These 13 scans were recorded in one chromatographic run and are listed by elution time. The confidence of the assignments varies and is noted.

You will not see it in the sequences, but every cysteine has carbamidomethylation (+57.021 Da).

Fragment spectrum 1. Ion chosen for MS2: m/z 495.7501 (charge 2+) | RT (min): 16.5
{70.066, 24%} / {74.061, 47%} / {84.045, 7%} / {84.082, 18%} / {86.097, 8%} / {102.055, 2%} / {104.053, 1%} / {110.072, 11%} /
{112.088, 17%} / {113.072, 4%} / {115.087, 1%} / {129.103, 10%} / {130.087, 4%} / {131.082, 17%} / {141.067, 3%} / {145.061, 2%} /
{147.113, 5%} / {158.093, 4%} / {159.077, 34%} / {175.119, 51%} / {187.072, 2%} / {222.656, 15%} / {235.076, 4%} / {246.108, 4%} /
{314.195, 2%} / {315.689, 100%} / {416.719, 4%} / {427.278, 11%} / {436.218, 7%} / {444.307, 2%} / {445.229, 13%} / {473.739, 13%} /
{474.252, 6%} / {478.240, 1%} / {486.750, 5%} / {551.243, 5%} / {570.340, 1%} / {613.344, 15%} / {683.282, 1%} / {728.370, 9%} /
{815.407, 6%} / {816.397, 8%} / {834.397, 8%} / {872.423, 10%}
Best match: TGSDGEIRR [95%]
Elemental formula: C38H67N15O16
Peak assignments: 74.061 (a1); 84.045 (E-18 immonium); 86.097 (L/I immonium); 102.055 (E immonium); 112.088 (R-17 immonium); 131.082 (a2); 141.067 (b2-18); 145.061 (int GS); 158.093 (y1-17); 159.077 (b2); 175.119 (y1); 187.072 (int GE); 246.108 (b3); 314.195 (y2-17); 315.689 (y5^2); 416.719 (y7^2); 427.278 (y3-17); 444.307 (y3); 445.229 (y8^2); 486.750 (prec-18^2); 613.344 (y5-17); 728.370 (y6-17); 815.407 (y7-17); 872.423 (y8-17)

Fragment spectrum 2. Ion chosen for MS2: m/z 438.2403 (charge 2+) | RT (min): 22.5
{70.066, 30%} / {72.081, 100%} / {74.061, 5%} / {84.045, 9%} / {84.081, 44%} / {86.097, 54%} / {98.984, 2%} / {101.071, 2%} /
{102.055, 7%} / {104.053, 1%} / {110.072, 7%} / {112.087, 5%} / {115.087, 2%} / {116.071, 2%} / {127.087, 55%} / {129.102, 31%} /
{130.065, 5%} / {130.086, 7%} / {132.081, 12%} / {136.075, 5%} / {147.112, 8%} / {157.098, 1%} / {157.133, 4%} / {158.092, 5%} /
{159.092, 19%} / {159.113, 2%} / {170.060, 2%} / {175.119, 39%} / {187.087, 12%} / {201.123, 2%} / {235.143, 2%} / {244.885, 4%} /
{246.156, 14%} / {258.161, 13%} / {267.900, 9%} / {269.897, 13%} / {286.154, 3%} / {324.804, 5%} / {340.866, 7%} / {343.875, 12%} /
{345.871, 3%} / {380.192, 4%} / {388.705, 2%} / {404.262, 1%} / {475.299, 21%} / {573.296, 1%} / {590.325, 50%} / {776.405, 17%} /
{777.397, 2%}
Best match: VWDATKR [80%]
Peak assignments: 72.081 (V immonium); 74.061 (T immonium); 84.081 (K-17 immonium); 112.087 (R-17 immonium); 158.092 (y1-17); 159.092 (W immonium); 175.119 (y1); 258.161 (a2); 286.154 (b2); 380.192 (y6-17^2); 388.705 (y6^2); 404.262 (y3); 475.299 (y4); 573.296 (y5-17); 590.325 (y5); 776.405 (y6)

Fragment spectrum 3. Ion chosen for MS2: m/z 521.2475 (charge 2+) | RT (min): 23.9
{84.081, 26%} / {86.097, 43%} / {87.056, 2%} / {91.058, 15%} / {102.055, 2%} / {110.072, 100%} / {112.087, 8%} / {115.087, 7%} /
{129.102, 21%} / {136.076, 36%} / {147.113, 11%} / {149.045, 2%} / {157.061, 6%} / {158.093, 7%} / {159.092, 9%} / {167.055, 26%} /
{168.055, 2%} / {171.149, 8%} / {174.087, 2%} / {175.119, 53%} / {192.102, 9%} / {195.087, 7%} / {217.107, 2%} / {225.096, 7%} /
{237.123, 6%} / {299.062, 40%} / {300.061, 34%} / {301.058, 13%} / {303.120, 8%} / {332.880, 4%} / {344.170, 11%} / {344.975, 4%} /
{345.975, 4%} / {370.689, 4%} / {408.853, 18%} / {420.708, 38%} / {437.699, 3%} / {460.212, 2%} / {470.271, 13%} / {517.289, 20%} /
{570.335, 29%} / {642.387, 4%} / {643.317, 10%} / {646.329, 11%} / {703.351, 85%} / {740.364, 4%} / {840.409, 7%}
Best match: NSHGEGVWR [90%]
Elemental formula: C44H64N16O14
Peak assignments: 87.056 (a1); 102.055 (E immonium); 110.072 (H immonium); 112.087 (R-17 immonium); 158.093 (y1-17); 159.092 (W immonium); 174.087 (a2); 175.119 (y1); 195.087 (int HG); 225.096 (int SH); 344.170 (y2-17); 420.708 (y7^2); 517.289 (y4); 646.329 (y5); 703.351 (y6); 840.409 (y7)

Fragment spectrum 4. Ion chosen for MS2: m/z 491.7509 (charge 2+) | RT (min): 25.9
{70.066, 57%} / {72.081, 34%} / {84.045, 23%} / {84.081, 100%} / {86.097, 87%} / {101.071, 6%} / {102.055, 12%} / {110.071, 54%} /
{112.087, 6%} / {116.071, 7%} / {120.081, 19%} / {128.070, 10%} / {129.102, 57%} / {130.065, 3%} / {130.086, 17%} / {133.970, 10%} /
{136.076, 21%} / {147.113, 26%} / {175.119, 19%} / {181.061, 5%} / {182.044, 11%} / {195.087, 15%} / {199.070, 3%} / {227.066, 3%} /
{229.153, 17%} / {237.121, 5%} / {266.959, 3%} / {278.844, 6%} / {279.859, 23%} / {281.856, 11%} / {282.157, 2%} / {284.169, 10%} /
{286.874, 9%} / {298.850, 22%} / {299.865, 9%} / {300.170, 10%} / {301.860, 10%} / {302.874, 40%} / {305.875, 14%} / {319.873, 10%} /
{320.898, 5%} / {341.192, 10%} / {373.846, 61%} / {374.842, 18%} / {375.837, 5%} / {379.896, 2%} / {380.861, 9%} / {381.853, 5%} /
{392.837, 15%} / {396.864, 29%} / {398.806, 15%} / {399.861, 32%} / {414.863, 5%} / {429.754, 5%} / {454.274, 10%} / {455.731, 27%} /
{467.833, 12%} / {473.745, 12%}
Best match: no reliable match

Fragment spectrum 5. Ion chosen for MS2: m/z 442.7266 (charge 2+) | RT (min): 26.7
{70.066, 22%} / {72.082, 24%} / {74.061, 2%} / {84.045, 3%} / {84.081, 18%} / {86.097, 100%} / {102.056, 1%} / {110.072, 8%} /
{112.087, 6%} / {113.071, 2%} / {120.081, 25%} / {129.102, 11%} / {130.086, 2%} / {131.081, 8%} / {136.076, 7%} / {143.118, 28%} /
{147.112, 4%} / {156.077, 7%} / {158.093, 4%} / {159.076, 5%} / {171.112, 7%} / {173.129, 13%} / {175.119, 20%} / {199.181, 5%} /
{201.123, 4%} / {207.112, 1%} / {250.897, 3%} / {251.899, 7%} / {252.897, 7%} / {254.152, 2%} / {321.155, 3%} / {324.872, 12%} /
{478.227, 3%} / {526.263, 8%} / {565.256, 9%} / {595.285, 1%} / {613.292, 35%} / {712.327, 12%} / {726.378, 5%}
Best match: ASISSTYR [85%]
Elemental formula: C37H61N11O14
Peak assignments: 74.061 (T immonium); 86.097 (L/I immonium); 112.087 (R-17 immonium); 131.081 (a2); 136.076 (Y immonium); 158.093 (y1-17); 159.076 (b2); 173.129 (int SI-28); 175.119 (y1); 201.123 (int SI); 254.152 (b3-18); 321.155 (y2-17); 526.263 (y4); 595.285 (y5-18); 613.292 (y5); 726.378 (y6)

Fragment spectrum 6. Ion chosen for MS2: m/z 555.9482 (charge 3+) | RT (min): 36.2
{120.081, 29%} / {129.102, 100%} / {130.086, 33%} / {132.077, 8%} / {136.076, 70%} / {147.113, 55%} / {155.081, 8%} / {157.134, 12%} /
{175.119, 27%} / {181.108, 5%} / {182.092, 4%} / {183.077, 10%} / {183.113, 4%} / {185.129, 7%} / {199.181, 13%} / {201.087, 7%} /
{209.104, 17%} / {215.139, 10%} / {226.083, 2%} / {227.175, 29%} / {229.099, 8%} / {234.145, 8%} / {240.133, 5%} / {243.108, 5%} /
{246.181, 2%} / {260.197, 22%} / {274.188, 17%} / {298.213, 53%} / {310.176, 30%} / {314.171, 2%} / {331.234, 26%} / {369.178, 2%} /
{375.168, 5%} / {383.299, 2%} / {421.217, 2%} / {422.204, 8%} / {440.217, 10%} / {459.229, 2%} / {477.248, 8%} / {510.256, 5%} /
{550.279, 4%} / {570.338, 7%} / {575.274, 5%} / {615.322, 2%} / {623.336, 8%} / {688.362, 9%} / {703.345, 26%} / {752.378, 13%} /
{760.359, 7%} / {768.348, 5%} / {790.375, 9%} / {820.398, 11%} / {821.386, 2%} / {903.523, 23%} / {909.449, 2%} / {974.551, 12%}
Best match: no reliable match

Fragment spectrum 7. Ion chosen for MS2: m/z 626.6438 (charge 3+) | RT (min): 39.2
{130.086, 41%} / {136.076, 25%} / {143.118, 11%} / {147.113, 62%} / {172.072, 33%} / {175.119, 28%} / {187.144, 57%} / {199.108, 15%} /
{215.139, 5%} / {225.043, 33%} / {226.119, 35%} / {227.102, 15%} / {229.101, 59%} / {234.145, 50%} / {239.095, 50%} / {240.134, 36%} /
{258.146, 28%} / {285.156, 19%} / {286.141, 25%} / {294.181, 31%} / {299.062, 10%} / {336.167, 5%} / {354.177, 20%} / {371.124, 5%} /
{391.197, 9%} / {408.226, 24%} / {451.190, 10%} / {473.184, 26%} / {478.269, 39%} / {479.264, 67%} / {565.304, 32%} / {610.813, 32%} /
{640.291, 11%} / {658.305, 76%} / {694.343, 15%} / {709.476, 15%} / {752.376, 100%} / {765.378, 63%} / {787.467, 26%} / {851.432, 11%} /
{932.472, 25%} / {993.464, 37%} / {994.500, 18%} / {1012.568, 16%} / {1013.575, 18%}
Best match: unidentified

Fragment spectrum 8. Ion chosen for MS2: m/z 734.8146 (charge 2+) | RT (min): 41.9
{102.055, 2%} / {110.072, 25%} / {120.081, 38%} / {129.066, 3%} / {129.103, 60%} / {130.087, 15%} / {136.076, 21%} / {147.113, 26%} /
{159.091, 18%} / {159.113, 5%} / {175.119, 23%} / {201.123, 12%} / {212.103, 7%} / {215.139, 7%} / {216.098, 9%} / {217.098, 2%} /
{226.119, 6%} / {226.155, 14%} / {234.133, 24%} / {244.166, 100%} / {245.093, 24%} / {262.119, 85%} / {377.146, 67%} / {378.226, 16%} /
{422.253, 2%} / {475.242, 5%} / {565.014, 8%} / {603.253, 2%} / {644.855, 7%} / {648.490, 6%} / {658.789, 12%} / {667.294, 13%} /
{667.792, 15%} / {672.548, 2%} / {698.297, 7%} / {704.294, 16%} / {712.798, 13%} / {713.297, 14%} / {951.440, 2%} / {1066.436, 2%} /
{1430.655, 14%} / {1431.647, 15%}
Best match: no peptide assigned

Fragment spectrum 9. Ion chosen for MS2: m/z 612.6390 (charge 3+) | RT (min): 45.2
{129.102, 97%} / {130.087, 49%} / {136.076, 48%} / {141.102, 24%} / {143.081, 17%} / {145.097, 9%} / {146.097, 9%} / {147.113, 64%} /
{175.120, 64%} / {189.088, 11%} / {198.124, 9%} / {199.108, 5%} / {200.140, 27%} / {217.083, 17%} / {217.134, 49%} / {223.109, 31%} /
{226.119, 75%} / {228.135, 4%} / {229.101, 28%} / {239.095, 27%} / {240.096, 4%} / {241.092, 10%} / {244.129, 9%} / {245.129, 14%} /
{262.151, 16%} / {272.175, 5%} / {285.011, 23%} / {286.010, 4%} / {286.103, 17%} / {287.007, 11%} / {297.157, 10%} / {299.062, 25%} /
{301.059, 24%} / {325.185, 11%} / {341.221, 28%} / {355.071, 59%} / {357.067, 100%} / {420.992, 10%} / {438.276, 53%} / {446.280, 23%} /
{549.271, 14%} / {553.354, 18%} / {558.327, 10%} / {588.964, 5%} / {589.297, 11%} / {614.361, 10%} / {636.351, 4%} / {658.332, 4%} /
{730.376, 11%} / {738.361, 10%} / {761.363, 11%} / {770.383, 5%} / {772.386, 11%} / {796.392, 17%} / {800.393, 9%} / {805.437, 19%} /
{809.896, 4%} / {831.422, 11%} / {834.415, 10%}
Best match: no peptide assigned

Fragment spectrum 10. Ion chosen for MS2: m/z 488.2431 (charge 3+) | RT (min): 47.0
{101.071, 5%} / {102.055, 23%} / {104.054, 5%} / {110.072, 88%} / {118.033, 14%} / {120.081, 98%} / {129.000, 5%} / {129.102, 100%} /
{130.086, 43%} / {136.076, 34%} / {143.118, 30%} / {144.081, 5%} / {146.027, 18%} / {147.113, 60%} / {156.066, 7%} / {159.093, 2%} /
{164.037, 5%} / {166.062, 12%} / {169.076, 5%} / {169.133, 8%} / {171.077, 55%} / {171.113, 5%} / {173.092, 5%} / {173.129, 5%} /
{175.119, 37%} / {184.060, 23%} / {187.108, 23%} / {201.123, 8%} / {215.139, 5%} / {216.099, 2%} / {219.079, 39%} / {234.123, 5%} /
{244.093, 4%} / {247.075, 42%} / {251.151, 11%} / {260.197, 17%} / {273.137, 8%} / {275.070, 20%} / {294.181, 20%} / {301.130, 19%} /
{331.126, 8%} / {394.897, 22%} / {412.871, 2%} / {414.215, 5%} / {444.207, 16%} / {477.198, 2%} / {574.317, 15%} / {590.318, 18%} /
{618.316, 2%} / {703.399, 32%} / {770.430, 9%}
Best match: no peptide assigned

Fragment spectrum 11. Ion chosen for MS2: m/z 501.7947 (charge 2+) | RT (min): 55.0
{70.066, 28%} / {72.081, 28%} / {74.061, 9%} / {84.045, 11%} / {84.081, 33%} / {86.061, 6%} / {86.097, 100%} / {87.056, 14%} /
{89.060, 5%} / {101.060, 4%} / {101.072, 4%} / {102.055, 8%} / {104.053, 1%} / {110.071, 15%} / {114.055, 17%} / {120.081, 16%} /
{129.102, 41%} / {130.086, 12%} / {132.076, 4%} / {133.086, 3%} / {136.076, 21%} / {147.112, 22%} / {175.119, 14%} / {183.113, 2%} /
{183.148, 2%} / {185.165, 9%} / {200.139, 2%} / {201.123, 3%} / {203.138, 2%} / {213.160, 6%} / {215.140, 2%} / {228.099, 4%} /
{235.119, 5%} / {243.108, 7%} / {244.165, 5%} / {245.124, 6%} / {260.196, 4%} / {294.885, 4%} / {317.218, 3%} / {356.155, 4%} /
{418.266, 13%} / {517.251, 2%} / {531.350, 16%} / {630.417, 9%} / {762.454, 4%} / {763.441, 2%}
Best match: unassigned

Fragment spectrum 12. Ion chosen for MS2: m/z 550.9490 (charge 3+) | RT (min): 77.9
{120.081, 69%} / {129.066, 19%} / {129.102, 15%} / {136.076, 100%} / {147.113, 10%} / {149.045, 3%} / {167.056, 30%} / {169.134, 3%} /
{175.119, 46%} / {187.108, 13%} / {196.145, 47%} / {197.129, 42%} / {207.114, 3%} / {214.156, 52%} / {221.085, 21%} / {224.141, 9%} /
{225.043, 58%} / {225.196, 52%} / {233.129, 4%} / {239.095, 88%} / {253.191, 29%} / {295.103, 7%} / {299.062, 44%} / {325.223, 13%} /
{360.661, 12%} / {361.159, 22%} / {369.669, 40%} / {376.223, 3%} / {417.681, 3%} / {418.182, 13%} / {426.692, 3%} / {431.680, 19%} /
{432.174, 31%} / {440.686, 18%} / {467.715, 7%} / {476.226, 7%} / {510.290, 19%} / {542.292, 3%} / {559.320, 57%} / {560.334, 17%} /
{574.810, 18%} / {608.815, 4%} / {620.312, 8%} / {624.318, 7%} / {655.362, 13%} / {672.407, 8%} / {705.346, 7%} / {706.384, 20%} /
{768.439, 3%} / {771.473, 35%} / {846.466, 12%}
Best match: none found

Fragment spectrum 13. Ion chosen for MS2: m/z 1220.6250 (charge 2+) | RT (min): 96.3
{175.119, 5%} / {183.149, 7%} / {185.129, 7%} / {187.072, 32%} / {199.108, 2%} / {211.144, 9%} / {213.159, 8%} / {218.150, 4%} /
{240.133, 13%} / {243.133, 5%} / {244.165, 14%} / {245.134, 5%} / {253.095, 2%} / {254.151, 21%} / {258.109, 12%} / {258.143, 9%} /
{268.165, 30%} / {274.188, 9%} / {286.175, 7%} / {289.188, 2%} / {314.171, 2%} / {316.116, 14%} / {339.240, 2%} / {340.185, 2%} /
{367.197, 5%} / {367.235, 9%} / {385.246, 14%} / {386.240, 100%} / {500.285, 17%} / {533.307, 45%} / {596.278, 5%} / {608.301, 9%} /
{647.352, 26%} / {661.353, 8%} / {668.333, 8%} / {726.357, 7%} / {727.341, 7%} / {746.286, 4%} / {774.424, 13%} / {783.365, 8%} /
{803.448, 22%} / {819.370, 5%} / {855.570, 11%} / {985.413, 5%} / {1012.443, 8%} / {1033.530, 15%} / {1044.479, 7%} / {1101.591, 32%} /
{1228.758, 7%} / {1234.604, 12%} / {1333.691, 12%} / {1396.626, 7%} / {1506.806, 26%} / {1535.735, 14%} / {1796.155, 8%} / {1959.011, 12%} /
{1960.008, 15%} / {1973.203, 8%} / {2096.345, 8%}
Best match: IATVLMYLSDVEEGGETVFPAAK [90%]
Elemental formula: C110H174N24O36S
Peak assignments: 185.129 (b2); 218.150 (y2); 240.133 (int PAA); 268.165 (b3-18); 286.175 (b3); 289.188 (y3); 316.116 (int EEG); 367.235 (b4-18); 385.246 (b4); 386.240 (y4); 533.307 (y5); 774.424 (b7-18); 1234.604 (y12); 1535.735 (y15)

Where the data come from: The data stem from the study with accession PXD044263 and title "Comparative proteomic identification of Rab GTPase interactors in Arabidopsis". Sample: Arabidopsis thaliana. Experimental condition: strain: Col-0; material: roots; treatment: naphthyl acetic acid; dose: 5 µM; time: 3 days after treatment (17 days growth); medium: 0.3x Murashige and Skoog, 1% sucrose, liquid; extract: anti-GFP co-immunoprecipitation of crosslinked microsomes. The peptides result from digestion with trypsin. The instrument in this experiment was Q Exactive.